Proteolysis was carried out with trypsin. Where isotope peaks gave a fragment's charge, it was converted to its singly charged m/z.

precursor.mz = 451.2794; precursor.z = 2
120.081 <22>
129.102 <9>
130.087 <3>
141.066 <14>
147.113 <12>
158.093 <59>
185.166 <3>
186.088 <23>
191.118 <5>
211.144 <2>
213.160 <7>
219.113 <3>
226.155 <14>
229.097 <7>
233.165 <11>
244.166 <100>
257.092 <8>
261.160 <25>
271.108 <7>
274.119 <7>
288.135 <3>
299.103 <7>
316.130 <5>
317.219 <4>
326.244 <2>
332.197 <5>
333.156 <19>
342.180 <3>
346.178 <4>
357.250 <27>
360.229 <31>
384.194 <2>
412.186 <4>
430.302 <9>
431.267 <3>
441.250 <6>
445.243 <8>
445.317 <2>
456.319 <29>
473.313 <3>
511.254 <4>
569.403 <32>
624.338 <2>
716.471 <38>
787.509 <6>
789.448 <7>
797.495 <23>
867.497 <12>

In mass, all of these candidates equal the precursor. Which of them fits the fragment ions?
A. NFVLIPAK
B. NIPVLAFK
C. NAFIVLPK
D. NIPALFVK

Choice C (NAFIVLPK). The number of matched b and y ions is 2 for A, 2 for B, 9 for C and 2 for D.

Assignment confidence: 0.99
Assignments:
244.166	y(2)
158.093	a(2)
716.471	y(6)
569.403	y(5)
360.229	int(FIV)
456.319	y(4)
357.250	y(3)
261.160	int(FI)
186.088	b(2)
120.081	Imm-F
333.156	b(3)
226.155	y(2)-H2O
147.113	y(1)
233.165	int(FI-CO)
129.102	y(1)-H2O
213.160	int(IV)
787.509	y(7)
191.118	int(AF-CO)
332.197	int(AFI)
316.130	b(3)-NH3
185.166	int(IV-CO)
219.113	int(AF)
431.267	int(AFIV)
130.087	y(1)-NH3
473.313	int(FIVL)
326.244	int(IVL)
211.144	int(LP)